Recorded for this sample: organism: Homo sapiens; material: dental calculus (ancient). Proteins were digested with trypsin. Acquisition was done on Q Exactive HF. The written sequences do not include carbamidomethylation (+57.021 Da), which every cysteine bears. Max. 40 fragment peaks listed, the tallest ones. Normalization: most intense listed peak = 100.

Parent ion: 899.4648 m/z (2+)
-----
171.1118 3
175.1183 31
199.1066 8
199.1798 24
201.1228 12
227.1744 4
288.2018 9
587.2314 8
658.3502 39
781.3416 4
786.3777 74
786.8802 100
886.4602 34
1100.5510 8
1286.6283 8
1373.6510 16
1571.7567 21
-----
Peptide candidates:
* IIPTSGEDVVQ(deam)PLSADR | highly likely, 90%
PTMs: deamidation on Q11
Theoretical neutral mass: 1796.9156 Da
Error: -0.3 ppm
Cleavages seen: 7 of 16
Neutral mass: 1796.915 Da
Matched peaks:
-----
171.1118 3 [internal PT-CO]
175.1183 31 [y1]
199.1066 8 [internal PT]
199.1798 24 [a2]
201.1228 12 [internal LS]
227.1744 4 [b2]
288.2018 9 [?]
587.2314 8 [internal PTSGED]
658.3502 39 [y6]
781.3416 4 [?]
786.3777 74 [y15^2]
786.8802 100 [y15^2 isotope]
886.4602 34 [y8]
1100.5510 8 [y10]
1286.6283 8 [y12]
1373.6510 16 [y13]
1571.7567 21 [y15]
-----